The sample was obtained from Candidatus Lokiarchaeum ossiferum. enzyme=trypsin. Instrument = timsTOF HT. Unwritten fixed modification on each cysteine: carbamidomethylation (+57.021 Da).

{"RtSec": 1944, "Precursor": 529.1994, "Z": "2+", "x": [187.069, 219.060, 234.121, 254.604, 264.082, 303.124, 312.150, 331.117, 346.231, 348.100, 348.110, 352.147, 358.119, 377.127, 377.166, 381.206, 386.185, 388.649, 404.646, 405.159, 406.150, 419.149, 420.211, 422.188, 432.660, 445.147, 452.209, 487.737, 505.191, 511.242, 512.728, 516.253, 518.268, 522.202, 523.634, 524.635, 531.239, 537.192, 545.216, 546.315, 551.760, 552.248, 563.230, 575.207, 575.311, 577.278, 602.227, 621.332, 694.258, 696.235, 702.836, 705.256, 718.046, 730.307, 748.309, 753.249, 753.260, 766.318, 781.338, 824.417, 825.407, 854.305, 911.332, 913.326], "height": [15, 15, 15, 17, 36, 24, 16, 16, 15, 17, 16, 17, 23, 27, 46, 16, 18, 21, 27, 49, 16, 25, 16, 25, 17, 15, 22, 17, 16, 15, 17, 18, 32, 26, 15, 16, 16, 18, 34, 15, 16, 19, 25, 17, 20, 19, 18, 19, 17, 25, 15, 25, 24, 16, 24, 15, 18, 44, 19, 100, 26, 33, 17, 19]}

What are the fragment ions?
522.202 y5+
766.318 y7+ +PF
696.235 b5+
753.249 b6+ +G
854.305 b7+ +T
911.332 b8+ +G
187.069 y2-NH3+
748.309 y7-H2O+
264.082 a2+

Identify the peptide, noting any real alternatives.
MCPFCGTGQ
Match probability: 99%

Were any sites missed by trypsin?
None present.

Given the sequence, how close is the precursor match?
With a calculated m/z of 529.1986, the error comes to +1.5 ppm.

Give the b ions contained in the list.
b5, b6, b7 and b8.

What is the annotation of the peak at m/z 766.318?
Peak m/z 766.318 -> y7+: the last 7 residues (PFCGTGQ), charge 1+.